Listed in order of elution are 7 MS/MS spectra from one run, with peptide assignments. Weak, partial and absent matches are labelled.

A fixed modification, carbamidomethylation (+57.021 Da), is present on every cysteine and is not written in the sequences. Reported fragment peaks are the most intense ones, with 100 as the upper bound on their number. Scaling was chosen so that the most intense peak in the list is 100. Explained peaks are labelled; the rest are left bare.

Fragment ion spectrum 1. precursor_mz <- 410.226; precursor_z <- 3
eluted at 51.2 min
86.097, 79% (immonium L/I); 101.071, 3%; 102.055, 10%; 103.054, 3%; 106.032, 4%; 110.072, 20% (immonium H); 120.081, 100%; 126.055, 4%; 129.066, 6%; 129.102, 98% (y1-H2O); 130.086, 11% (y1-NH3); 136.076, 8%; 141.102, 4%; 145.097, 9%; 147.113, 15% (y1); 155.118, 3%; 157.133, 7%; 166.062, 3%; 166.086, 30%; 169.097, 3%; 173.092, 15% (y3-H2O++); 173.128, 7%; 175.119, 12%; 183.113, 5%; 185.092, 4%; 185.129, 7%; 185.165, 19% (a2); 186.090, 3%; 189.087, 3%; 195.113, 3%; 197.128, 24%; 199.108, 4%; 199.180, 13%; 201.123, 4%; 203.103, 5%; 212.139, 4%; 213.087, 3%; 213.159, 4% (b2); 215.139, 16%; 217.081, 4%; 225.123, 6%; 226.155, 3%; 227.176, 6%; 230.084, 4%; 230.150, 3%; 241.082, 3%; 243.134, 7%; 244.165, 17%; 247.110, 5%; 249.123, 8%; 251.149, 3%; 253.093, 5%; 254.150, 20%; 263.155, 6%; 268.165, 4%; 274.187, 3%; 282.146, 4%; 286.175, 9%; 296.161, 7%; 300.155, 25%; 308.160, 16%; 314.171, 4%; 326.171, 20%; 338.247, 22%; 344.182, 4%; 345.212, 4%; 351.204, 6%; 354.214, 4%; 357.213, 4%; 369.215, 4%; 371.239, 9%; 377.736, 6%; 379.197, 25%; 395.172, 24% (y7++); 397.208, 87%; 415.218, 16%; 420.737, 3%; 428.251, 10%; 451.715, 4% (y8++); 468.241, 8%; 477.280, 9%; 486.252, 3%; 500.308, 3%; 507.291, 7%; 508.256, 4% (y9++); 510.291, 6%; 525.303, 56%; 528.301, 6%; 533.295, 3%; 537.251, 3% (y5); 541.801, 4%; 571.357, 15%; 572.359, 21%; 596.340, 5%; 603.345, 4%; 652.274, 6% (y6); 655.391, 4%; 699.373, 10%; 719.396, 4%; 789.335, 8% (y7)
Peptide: VLLIHDSSTDK as its M+1 isotope
Assignment confidence: probable
Runners-up: none close
Backbone bonds with an ion: 6 of 10; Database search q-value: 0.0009; Organism: Nematostella vectensis; Neutral mass: 1227.656 Da (M+1 peak)

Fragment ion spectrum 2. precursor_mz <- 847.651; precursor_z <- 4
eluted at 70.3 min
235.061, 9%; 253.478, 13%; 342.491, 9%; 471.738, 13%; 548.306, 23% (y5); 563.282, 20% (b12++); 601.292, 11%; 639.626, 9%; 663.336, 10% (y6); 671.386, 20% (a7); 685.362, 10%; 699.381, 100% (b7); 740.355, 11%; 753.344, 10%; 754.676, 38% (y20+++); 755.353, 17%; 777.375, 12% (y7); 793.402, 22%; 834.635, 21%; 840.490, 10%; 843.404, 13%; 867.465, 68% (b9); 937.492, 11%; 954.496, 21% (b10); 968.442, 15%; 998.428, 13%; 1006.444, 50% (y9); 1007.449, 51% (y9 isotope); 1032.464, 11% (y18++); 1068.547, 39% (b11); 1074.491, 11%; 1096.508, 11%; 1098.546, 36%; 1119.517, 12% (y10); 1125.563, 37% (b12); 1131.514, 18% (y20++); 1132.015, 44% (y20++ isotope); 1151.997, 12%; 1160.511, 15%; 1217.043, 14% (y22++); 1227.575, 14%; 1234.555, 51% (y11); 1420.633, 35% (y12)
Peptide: LSSRPSAPASNGPTENGTELWDINDNDSGKEK as its M+1 isotope
Assignment confidence: probable
Runners-up: LSSRPSAPASNGPTEN(deam)GTELWDINDNDSGKEK, outside chance
Backbone bonds with an ion: 13 of 31; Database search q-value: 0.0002; Organism: Nematostella vectensis; Neutral mass: 3386.575 Da (M+1 peak)

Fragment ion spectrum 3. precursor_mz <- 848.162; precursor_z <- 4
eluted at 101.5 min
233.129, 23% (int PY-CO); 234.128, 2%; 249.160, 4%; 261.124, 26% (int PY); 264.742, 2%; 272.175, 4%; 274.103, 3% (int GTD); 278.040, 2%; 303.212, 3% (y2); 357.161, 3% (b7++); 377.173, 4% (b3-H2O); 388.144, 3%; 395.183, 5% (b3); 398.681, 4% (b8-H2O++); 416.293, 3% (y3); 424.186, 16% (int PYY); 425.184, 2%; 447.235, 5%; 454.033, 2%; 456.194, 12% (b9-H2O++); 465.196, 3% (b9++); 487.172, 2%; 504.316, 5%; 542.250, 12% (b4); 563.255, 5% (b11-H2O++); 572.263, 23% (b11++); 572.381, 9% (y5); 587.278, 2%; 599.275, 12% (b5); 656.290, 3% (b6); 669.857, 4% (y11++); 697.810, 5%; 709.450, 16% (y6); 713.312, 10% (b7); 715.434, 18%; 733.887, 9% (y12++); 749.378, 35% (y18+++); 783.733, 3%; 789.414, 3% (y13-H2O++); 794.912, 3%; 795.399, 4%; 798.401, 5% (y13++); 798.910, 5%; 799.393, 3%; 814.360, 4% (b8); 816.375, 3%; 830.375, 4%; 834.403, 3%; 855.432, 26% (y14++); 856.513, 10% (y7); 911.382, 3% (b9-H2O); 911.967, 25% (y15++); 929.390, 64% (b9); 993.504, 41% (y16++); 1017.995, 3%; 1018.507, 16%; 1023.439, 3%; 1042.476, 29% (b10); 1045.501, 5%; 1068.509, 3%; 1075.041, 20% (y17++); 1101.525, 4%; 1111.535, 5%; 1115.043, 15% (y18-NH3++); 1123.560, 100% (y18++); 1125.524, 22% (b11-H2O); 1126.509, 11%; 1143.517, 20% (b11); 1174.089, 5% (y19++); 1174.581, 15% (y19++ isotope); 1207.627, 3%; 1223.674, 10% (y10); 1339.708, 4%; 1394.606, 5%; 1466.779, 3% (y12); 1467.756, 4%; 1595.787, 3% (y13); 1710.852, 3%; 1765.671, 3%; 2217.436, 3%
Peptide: HAWFGGGTDLTPYYLNEQDVMHFHGVLKR as its M+1 isotope
Assignment confidence: secure
Runners-up: none close
Backbone bonds with an ion: 22 of 28; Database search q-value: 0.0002; Organism: Nematostella vectensis; Neutral mass: 3388.619 Da (M+1 peak)

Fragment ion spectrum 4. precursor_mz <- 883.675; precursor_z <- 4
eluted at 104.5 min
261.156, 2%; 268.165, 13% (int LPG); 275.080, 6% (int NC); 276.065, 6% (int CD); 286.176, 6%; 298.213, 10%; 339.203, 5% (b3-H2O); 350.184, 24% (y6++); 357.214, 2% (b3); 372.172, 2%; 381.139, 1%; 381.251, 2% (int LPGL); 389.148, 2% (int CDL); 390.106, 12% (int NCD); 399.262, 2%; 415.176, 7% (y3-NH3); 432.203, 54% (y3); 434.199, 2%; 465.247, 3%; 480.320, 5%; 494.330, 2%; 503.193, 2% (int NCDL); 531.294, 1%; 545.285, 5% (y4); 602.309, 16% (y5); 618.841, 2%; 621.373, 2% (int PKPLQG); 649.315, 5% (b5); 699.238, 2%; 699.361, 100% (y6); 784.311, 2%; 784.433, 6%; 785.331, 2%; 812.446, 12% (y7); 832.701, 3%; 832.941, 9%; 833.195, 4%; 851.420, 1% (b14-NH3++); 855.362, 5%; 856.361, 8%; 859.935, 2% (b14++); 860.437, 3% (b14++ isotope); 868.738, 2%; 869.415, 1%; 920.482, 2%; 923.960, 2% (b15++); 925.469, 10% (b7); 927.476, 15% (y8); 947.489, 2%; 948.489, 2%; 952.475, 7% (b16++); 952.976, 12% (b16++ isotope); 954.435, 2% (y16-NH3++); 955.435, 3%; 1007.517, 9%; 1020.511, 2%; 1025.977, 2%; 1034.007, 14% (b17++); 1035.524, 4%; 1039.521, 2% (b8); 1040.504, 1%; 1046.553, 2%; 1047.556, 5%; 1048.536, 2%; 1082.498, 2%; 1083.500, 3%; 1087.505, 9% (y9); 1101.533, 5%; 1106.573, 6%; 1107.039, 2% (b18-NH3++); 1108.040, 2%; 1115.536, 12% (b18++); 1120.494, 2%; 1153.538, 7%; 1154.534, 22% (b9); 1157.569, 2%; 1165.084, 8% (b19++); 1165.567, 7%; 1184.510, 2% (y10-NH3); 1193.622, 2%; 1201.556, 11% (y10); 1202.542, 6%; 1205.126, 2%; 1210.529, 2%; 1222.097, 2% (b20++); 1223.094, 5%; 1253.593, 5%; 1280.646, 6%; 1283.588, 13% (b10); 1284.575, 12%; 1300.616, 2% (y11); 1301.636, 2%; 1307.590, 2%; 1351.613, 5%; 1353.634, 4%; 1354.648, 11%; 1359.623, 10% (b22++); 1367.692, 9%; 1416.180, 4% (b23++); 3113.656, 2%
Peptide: KLDEYYLNDEPKPLQGYYVNCDLPGLPCR as its M+2 isotope
Assignment confidence: secure
Runners-up: none close
Backbone bonds with an ion: 19 of 28; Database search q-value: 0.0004; Organism: Nematostella vectensis; Neutral mass: 3530.671 Da (M+2 peak)

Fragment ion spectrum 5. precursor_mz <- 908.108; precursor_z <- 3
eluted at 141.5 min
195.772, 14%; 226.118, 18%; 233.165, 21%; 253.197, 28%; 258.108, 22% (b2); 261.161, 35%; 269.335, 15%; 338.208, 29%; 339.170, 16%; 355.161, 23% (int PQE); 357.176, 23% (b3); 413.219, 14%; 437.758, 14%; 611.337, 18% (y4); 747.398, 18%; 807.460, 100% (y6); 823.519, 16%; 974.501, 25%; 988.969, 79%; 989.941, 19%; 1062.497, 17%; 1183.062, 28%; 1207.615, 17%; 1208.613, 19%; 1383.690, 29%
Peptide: QEVPQEWTSIWEGPMDPVHWLR as its M+2 isotope
Assignment confidence: uncertain
Runners-up: none close
Neutral mass: 2721.302 Da (M+2 peak)

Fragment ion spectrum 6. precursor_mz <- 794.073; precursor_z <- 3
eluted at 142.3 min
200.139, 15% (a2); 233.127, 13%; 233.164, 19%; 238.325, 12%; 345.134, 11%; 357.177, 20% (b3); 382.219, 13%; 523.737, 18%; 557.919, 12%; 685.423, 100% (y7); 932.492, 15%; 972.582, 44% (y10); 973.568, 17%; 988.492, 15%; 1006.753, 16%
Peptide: NLEELDVSYNMVSSLPSLAGLK as its M+1 isotope
Assignment confidence: uncertain
Runners-up: NLEELDVSYN(deam)MVSSLPSLAGLK, outside chance
Neutral mass: 2379.197 Da (M+1 peak)

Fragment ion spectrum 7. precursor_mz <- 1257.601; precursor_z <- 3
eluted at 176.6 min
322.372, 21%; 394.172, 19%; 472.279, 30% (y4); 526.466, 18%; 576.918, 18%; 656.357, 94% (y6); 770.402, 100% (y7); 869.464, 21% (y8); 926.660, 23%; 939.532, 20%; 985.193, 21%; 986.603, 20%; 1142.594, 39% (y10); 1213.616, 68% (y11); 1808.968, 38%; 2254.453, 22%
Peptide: GICSMIGANPGGVVQDFIFFCDAVASWVNPSPDLK as its M+2 isotope
Assignment confidence: uncertain
Runners-up: none close
Neutral mass: 3769.781 Da (M+2 peak)

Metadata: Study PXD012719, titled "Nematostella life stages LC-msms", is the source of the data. The sample is from Nematostella vectensis. The protease here was trypsin. Instrument = Q Exactive; fragmentation = HCD.